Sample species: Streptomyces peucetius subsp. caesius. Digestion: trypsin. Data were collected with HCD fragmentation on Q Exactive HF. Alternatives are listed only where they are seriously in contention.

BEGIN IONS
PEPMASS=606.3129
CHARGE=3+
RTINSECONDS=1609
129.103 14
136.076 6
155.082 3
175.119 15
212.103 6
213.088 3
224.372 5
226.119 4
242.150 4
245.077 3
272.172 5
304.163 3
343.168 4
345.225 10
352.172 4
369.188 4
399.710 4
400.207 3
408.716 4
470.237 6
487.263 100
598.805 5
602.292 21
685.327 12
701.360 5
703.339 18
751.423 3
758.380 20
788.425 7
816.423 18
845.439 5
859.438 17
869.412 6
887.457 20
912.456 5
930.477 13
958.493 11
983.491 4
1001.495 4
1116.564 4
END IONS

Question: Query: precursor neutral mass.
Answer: Applying (m/z − 1.00728) × 3 yields 1815.917 Da.

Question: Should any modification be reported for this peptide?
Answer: No, there is none to report.

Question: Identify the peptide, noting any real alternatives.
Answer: {"TRSQETLAATGVDPNTR": 0.99}

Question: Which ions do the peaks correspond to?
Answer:
175.119  y1
487.263  y4
701.360  y6
758.380  y7
859.438  y8
930.477  y9
1001.495  y10
602.292  b5
703.339  b6
352.172  b6++
816.423  b7
408.716  b7++
887.457  b8
958.493  b9
1116.564  b11
470.237  y4-NH3
912.456  y9-H2O
983.491  y10-H2O
685.327  b6-H2O
343.168  b6-H2O++
399.710  b7-H2O++
400.207  b7-NH3++
788.425  a7
212.103  internal PN
213.088  internal DP